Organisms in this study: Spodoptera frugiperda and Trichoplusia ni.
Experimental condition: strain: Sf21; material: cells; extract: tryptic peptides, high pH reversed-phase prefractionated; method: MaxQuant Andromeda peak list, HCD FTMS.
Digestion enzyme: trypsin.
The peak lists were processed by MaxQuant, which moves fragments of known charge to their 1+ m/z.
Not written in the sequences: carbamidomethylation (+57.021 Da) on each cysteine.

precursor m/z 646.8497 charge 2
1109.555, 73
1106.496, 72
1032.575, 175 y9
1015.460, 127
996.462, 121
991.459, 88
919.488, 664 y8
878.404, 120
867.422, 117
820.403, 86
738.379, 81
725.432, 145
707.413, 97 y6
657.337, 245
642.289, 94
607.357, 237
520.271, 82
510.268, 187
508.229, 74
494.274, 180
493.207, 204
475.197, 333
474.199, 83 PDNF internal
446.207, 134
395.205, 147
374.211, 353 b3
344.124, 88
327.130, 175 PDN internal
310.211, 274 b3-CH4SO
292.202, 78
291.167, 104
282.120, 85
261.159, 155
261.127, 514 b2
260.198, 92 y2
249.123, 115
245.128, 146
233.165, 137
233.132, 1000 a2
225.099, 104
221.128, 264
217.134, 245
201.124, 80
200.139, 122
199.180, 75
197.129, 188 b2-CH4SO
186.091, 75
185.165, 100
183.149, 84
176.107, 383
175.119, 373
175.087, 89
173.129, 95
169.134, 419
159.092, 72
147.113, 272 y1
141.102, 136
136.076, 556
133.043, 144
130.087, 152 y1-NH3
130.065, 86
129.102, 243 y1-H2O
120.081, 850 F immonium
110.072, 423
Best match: M[+15.9949]ILPDNFSVLK
Assignment confidence: 99%
Alternatives: none
Molecular formula: C59H97N13O17S | Mass error: +0.2 ppm | Share of listed intensity explained: 40% | Bond coverage: 5 of 10 | Residues the ladder does not order: M1-I2, P4-D5, N6-V9